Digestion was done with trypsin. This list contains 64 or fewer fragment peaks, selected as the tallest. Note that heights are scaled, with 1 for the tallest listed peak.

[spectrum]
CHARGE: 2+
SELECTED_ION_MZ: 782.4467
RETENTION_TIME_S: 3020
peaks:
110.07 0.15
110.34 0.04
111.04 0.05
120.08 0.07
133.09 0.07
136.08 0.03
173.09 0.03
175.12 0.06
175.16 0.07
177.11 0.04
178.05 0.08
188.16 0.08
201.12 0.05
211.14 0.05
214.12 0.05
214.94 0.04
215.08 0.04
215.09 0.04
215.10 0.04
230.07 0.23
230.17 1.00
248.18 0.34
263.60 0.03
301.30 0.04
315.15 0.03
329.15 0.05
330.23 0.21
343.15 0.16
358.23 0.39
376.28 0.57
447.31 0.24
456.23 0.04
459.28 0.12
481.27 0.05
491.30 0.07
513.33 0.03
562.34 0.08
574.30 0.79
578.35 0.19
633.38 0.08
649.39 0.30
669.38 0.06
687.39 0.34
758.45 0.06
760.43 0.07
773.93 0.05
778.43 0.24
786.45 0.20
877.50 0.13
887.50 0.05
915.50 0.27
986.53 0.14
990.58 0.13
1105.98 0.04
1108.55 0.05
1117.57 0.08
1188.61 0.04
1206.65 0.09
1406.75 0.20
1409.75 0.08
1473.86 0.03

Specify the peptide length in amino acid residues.
Residue count: 10.

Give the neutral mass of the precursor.
From (m/z − 1.00728) × 2 we get 1562.879 Da.

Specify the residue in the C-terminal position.
K, that is, lysine.

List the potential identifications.
(tmt)-QTDLVEAMAK(tmt) 99%

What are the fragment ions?
intact tag (230.17); a1 (330.23); b1 (358.23); y1 (376.28); y2 (447.31); b2 (459.28); b3 (574.30); y3 (578.35); y4 (649.39); b4-H2O (669.38); b4 (687.39); y5-H2O (760.43); p-NH3^2+ (773.93); y5 (778.43); b5 (786.45); y6 (877.50); a6 (887.50); b6 (915.50); b7 (986.53); y7 (990.58); b8 (1117.57); b9 (1188.61); y9 (1206.65)

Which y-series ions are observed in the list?
y1, y2, y3, y4, y5, y6, y7 and y9.

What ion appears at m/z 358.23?
The peak at m/z 358.23 is b1: the first residue (Q), charge 1+.

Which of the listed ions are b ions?
b1, b2, b3, b4, b5, b6, b7, b8 and b9.

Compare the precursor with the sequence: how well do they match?
The error is +2.9 ppm, given a calculated m/z of 782.4445.